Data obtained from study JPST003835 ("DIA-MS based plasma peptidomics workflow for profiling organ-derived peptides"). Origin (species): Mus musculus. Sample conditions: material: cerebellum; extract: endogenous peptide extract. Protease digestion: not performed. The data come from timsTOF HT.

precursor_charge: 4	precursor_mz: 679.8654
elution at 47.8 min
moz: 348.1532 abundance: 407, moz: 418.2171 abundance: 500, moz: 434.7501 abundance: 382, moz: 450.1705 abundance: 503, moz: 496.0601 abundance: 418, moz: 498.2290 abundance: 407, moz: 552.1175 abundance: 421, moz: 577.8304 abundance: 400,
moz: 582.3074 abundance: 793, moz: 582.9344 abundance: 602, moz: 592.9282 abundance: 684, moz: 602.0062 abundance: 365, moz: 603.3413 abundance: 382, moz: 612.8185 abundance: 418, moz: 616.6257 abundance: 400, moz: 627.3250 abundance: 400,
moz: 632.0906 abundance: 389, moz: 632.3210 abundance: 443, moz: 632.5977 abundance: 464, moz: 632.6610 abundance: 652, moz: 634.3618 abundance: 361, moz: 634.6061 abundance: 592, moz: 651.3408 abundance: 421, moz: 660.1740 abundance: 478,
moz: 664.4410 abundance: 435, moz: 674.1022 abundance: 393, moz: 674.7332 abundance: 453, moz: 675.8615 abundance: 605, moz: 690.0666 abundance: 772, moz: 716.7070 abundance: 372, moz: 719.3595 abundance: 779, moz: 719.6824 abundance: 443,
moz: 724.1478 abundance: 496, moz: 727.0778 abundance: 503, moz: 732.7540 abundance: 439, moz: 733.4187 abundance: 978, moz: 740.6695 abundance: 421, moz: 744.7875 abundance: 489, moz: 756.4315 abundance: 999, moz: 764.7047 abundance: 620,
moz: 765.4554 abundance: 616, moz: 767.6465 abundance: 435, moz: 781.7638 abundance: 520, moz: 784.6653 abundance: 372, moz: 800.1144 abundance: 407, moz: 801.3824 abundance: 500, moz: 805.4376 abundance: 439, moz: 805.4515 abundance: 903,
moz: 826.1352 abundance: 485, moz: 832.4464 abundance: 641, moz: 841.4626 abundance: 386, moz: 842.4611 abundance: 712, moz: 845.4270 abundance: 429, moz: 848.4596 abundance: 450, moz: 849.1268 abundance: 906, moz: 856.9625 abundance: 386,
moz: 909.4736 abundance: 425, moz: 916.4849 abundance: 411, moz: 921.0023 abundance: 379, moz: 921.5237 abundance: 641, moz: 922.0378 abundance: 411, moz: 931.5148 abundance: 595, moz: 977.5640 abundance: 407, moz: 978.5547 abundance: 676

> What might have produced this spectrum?
(ac)-MEFAELIKTPRVDNVVLHRPFY (high, 99%)

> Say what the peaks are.
348.1532 internal EFA; 450.1705 b3; 582.3074 y4; 719.3595 y5; 732.7540 y18(3+); 756.4315 y19(3+); 805.4515 y20(3+); 832.4464 y6; 848.4596 y21(3+); 856.9625 y14(2+); 921.0023 y15(2+); 931.5148 y7; 977.5640 y16(2+)

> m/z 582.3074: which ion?
The peak at m/z 582.3074 is y4: the last 4 residues (RPFY), charge 1+.